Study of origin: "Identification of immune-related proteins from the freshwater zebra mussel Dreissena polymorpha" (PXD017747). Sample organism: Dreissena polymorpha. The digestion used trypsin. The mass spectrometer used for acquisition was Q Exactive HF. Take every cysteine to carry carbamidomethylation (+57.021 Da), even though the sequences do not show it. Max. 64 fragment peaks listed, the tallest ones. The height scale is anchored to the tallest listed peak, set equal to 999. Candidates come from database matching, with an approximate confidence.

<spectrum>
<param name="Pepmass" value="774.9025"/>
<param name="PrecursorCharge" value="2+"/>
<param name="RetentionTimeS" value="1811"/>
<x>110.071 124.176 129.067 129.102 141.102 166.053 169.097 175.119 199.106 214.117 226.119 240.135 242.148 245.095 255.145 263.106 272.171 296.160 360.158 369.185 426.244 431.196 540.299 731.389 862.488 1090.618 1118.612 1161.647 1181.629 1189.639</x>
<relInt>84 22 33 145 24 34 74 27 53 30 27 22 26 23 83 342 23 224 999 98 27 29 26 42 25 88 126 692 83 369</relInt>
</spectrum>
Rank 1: GLAPRPAAQQQAPPM(ox)
Confidence: fairly confident, 90%
Modified residues: oxidation on M15
Chemical formula: C66H109N21O20S
Theoretical neutral mass: 1547.7878 Da
Precursor error: +1.7 ppm
Bonds covered: 6 of 14
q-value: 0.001
Precursor neutral mass: 1547.790 Da
Order not shown by the fragments: G1-A3, P4-Q9
Fragment assignments:
int. AP-CO 141.102
y1 166.053
int. AP 169.097
y2-CH4SO 199.106
int. PAA 240.135
b3 242.148
y2-H2O 245.095
y2 263.106
y3-CH4SO 296.160
y3 360.158
y4 431.196
b9 862.488
a11 1090.618
b11 1118.612
a12 1161.647
b12 1189.639